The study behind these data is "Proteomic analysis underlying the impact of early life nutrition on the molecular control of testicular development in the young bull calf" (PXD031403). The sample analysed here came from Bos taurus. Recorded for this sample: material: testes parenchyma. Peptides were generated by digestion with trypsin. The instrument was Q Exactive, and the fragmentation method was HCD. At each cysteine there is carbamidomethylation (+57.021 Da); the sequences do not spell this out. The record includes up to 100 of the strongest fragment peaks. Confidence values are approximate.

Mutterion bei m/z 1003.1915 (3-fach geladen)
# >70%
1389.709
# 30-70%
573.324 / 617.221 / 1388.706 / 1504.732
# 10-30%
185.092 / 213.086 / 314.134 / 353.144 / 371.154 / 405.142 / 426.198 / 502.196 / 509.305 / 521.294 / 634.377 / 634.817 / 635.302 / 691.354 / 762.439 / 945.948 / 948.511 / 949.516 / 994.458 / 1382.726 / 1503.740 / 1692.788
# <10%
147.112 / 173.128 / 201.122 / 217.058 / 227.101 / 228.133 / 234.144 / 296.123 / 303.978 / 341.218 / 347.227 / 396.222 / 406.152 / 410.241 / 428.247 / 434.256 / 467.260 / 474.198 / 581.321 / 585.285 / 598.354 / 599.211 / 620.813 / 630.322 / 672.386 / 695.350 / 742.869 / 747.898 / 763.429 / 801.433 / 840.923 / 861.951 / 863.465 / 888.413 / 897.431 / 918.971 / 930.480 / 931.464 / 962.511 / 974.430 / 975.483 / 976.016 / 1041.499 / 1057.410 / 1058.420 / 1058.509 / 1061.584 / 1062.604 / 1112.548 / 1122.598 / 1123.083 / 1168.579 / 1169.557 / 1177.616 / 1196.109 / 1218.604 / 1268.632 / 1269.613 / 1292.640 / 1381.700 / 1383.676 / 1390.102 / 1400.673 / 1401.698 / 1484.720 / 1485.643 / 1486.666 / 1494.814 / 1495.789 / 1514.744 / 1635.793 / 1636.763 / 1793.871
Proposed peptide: FVHEEIEREVIILDNLQEEVPEISK (confidence 0.99)
Modified residues: none | Elemental formula: C134H215N33O45 | Theoretical neutral mass: 3006.5550 Da | Intensity explained: 20% | Bond coverage: 14 of 24 | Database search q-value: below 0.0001
Ion assignments: 573.324 = y5, 634.817 = b10²⁺, 691.354 = b11²⁺, 1381.700 = b11, 747.898 = b12²⁺, 930.480 = y8, 801.433 = y7, 234.144 = y2, 1494.814 = b12, 1268.632 = b10, 585.285 = b9²⁺, 1495.789 = y13-H2O, 347.227 = y3, 1400.673 = y12, 147.112 = y1, 1041.499 = y9-NH3, 1383.676 = y12-NH3, 1168.579 = b19²⁺, 861.951 = b14²⁺, 672.386 = y6, 1169.557 = b9, 976.016 = y17-NH3²⁺, 918.971 = b15²⁺
Another precursor seems to contribute: DPTGMDPDDIWQLSSSLK/2 at m/z 1002.97, with 213.086 = b2, 314.134 = b3, 371.154 = b4, 434.256 = y4, 502.196 = b5, 521.294 = y5, 617.221 = b6, 634.377 = y6, 948.511 = y8, 1057.410 = b10, 1388.706 = y12